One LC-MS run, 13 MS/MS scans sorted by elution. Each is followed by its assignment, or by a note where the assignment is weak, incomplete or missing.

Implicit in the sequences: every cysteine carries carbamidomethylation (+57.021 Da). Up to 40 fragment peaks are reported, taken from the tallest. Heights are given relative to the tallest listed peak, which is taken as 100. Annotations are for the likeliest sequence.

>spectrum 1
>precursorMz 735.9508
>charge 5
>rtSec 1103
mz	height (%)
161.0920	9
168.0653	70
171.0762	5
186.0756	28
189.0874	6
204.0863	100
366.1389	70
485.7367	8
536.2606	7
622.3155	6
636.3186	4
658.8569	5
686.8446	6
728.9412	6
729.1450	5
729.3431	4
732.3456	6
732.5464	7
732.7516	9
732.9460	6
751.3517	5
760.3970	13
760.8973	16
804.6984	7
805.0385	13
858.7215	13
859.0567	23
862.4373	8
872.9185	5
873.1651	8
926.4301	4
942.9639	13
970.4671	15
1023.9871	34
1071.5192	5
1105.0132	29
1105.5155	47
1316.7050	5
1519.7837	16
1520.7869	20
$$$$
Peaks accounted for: y6+ at 622.32, y9+ at 970.47, y9++ at 485.74, y10+ at 1071.52, y10++ at 536.26, y12++ at 636.32, y13++ at 686.84, b2+ at 189.09, b14++ at 751.35, b2-H2O+ at 171.08, a2+ at 161.09, precursor-H2O^5 at 732.35, precursor-NH3^5 at 732.55, precursor-NH3^5 isotope at 732.75, precursor-NH3^5 2nd isotope at 732.95
Peptide: TSTSLHSHTSSTHHPEVTSTSTTSITPNHTSTGTR (0.60)
Measured neutral mass: 3674.718 Da

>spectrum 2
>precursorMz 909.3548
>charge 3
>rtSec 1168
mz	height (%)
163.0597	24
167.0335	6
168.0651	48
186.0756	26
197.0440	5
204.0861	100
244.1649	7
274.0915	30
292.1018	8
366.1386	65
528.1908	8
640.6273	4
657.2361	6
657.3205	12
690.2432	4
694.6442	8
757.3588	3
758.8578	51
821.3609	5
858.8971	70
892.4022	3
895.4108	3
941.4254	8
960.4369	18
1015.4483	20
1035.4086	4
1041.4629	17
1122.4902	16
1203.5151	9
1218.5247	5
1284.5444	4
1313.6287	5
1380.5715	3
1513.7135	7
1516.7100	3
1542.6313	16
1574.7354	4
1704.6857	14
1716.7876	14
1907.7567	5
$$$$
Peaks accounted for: none
Peptide: no confident match
Measured neutral mass: 2725.043 Da

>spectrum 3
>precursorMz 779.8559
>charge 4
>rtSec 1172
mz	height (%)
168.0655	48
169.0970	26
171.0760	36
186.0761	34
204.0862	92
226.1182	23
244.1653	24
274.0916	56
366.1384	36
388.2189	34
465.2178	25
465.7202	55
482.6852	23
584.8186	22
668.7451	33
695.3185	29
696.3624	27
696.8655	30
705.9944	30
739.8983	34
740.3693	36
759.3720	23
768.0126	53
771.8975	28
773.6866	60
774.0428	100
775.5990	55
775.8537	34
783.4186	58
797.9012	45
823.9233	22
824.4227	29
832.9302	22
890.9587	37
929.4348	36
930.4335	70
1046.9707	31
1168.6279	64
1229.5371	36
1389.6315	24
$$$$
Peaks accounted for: y2+ at 244.17, y11+ at 1168.63, y11++ at 584.82, y15++ at 739.90, y16++ at 783.42, y18++ at 890.96, b8++ at 482.69, b11++ at 668.75, precursor-NH3++++ at 775.60, precursor-NH3++++ isotope at 775.85
Peptide: REEM[+15.9949]GCNADQESQSGPGVPQTQGGEVKPK (0.60)
Measured neutral mass: 3115.394 Da

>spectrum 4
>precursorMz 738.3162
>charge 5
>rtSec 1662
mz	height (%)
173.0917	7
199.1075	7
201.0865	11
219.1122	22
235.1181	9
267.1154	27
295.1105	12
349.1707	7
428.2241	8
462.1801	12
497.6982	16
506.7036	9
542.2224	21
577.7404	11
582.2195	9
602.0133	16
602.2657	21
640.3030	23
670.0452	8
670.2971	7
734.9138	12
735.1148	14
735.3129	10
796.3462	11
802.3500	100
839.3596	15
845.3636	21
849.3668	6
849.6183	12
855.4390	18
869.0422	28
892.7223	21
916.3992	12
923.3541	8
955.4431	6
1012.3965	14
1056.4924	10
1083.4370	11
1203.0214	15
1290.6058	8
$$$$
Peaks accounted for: y3+ at 349.17, y6+ at 640.30, y9+ at 955.44, y10+ at 1056.49, y12+ at 1290.61, y21++ at 1203.02, y21+++ at 802.35, y22+++ at 845.36, y23+++ at 869.04, y24+++ at 892.72, y25+++ at 916.40, b2+ at 295.11, b5+ at 582.22, b10+ at 1012.40, b11+ at 1083.44, b9-H2O+ at 923.35, a2+ at 267.12, precursor-NH3^5 at 734.91, internal AE-CO at 173.09, internal TP at 199.11, internal AE at 201.09, internal PH at 235.12, precursor-NH3^5 isotope at 735.11, precursor-NH3^5 2nd isotope at 735.31
Peptide: YMGTESQGSAAAEPEDDSFHWTPHTSVEPGHSDK (0.90)
Measured neutral mass: 3686.545 Da

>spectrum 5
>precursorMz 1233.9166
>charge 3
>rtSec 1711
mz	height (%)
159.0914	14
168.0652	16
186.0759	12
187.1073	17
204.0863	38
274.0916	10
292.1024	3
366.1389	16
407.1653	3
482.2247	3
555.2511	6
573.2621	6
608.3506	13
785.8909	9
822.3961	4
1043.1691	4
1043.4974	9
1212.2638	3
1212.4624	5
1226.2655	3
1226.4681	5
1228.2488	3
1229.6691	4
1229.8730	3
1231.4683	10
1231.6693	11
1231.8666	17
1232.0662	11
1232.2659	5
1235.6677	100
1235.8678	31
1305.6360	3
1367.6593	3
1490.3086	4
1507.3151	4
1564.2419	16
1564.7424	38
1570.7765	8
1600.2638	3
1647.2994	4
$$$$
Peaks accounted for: y6+ at 608.35, y13+ at 1305.64, y16+ at 1570.78, y16++ at 785.89, y32++ at 1564.24, b7+ at 573.26, b7-H2O+ at 555.25, precursor-NH3+++ at 1228.25, y32++ isotope at 1564.74
Peptide: AGQGTSAPPEASPTAAPESSTSFPPAPTSGMSHPPPAAR (0.60)
Measured neutral mass: 3698.728 Da

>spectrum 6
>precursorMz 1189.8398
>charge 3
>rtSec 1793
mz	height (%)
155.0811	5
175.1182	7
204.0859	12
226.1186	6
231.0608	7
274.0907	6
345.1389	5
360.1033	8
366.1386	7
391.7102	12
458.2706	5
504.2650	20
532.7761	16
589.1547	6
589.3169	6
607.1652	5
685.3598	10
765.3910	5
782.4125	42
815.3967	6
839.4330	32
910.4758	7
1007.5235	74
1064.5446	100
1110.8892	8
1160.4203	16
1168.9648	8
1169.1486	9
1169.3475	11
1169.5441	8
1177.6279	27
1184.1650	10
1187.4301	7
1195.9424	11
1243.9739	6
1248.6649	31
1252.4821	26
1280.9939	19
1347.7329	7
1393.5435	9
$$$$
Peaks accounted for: none
Peptide: no reliable match
Measured neutral mass: 3566.498 Da

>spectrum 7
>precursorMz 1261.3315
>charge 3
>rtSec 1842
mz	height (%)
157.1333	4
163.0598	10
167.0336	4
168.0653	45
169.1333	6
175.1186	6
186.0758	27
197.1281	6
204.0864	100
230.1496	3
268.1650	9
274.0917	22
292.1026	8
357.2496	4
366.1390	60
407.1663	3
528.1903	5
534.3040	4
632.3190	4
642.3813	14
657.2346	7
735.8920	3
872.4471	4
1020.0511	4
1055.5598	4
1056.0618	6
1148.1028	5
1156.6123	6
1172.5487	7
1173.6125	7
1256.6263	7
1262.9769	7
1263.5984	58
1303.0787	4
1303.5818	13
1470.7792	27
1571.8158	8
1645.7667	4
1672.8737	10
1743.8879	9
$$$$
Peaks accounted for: y3+ at 357.25, y6+ at 642.38, y12+ at 1173.61, y15+ at 1470.78, y15++ at 735.89, y16+ at 1571.82, y21++ at 1020.05, b2+ at 230.15, b18+ at 1743.89, b18++ at 872.45, b22++ at 1055.56, b24++ at 1156.61, b24-NH3++ at 1148.10, b22++ isotope at 1056.06
Peptide: TKPLASVTNANTSSTQAAPVAVTTPTVSSGQATPTSPIK (0.60)
Measured neutral mass: 3780.973 Da

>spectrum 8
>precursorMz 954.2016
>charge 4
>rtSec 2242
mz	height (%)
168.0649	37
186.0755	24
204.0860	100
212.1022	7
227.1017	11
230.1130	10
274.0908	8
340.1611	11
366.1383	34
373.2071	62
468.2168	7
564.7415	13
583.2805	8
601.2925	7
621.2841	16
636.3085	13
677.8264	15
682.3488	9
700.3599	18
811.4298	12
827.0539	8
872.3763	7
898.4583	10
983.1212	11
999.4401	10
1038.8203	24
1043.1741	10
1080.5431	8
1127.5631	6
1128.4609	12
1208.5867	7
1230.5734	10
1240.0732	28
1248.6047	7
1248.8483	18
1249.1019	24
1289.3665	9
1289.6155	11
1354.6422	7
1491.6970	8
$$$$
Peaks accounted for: y3+ at 373.21, y7+ at 811.43, y8+ at 898.46, y10+ at 1127.56, y23++ at 1230.57, b9+ at 999.44, b12+ at 1354.64
Peptide: QQGLEDAEQELLSDDASSVSQIQSQTQSPQNVPEK (0.60)
Measured neutral mass: 3812.777 Da

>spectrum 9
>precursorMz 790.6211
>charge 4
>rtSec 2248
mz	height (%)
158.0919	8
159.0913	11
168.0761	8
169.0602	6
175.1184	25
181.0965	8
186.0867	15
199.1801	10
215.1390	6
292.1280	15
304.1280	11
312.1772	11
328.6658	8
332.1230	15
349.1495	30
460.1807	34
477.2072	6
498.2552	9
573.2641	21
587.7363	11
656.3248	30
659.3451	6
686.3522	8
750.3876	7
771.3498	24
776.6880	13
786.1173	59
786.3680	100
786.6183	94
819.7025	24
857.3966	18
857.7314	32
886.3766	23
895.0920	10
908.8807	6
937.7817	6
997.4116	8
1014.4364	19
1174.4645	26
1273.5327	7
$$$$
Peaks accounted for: y1+ at 175.12, y2+ at 312.18, y3+ at 498.26, y5+ at 656.32, y5++ at 328.67, y6+ at 771.35, y7+ at 886.38, y8+ at 1014.44, y9+ at 1174.46, y9++ at 587.74, y10+ at 1273.53, y20+++ at 776.69, y21+++ at 819.70, y22+++ at 857.40, y23+++ at 895.09, y24+++ at 937.78, b2+ at 186.09, b3+ at 349.15, b4+ at 477.21, y8-NH3+ at 997.41, b2-H2O+ at 168.08, b2-NH3+ at 169.06, b3-NH3+ at 332.12, b4-NH3+ at 460.18, b5-NH3+ at 573.26, b6-NH3+ at 686.35, a2+ at 158.09, precursor-H2O++++ at 786.12, precursor-NH3++++ at 786.37, internal YQ at 292.13, Imm-W at 159.09, precursor-NH3++++ isotope at 786.62, y22+++ isotope at 857.73
Peptide: QGYQLIEGNQVLHSFTAVCQDDGTWHR (0.99)
Measured neutral mass: 3158.455 Da

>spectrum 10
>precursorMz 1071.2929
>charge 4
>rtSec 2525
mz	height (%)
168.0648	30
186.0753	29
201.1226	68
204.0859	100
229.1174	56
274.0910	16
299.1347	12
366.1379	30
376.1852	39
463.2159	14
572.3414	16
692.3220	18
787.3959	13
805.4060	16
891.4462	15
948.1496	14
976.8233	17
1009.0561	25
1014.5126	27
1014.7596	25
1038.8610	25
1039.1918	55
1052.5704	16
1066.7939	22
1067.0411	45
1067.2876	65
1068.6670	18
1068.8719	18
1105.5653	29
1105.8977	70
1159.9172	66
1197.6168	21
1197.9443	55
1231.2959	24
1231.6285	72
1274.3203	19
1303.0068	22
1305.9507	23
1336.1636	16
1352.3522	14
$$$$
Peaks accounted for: y5+ at 572.34, y19++ at 1009.06, y20++ at 1052.57, y25++ at 1336.16, y28+++ at 976.82, y30+++ at 1038.86, y32+++ at 1105.57, y33+++ at 1159.92, y34+++ at 1197.62, y35+++ at 1231.30, b2+ at 229.12, b3+ at 376.19, b4+ at 463.22, b6+ at 692.32, b7+ at 805.41, b7-H2O+ at 787.40, a2+ at 201.12, precursor-H2O++++ at 1066.79, precursor-NH3++++ at 1067.04, y30+++ isotope at 1039.19, precursor-NH3++++ isotope at 1067.29, y32+++ isotope at 1105.90, y34+++ isotope at 1197.94, y35+++ isotope at 1231.63
Peptide: DLFSQTLYTVSVSAVHDEGESPPVTAQETTRPVPAPTNLK (0.90)
Measured neutral mass: 4281.142 Da

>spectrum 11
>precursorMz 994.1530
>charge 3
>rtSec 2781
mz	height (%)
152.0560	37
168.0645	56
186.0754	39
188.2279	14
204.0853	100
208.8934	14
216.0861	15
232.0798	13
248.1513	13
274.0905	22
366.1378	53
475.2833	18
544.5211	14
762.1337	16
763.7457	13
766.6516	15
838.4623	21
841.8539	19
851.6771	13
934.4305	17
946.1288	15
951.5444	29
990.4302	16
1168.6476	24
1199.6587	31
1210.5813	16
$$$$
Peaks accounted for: y4+ at 475.28, y7+ at 838.46, y8+ at 951.54, y10+ at 1199.66, b16++ at 841.85
Peptide: [-17.0265]-QELEQHSVDTASTSDAVTFITYVQSLK (0.60)
Measured neutral mass: 2979.437 Da

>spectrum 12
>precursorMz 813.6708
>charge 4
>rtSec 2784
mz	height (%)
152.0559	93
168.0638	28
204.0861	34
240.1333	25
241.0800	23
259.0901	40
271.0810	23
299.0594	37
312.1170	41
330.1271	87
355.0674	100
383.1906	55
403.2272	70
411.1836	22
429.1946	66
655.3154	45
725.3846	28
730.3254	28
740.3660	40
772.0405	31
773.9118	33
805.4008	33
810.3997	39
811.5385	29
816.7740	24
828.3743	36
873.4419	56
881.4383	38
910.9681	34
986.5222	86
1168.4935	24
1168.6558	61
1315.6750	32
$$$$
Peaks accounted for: y4+ at 403.23, y8+ at 873.44, y9+ at 986.52, y12+ at 1315.68, b2+ at 259.09, b3+ at 330.13, b4+ at 429.19, b2-H2O+ at 241.08, b3-H2O+ at 312.12, b4-H2O+ at 411.18
Peptide: EEAVPEASPVTQAGASVITVETVIQENVGAQK (0.60)
Measured neutral mass: 3250.654 Da

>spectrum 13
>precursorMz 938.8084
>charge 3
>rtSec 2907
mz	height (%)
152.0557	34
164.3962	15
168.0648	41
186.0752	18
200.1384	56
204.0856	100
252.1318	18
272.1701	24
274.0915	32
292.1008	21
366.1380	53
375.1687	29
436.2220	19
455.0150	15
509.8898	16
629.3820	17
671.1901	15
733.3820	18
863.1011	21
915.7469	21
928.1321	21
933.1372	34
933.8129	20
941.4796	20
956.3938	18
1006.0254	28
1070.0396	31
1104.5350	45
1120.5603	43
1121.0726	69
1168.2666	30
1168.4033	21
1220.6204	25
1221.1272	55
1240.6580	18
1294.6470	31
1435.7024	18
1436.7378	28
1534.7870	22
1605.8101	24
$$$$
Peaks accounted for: y7+ at 733.38, y9+ at 941.48, y10+ at 1104.54, y13+ at 1435.70, y14+ at 1534.79, y15+ at 1605.81, y19++ at 1070.04, y20++ at 1120.56, y22++ at 1220.62, b3+ at 375.17, a2+ at 200.14, precursor-NH3+++ at 933.14, y22++ isotope at 1221.13
Peptide: NLM[+15.9949]SLTEYQIAVFAIYAHTASEGLR (0.90)
Measured neutral mass: 2813.403 Da

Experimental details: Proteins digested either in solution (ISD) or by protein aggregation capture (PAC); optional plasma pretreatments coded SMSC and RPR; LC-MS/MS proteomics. Enzymatic digestion was performed using trypsin. The experiment used HCD for fragmentation.